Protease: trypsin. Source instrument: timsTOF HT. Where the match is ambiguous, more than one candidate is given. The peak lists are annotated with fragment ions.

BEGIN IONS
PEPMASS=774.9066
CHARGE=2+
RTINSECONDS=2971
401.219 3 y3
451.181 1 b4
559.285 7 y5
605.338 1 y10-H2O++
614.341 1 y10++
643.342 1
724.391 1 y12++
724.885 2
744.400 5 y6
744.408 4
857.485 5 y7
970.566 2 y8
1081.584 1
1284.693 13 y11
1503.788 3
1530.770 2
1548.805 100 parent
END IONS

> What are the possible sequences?
1) TYGEQLLK[Carbamidomethyl]SAPER 90%

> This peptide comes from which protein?
Internal (Core) protein (A0A6M4B765, Pseudomonas phage), residues 793 to 805.

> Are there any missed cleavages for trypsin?
Missed cleavages: none.

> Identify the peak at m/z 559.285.
Peak m/z 559.285 -> y5: the last 5 residues (SAPER), charge 1+.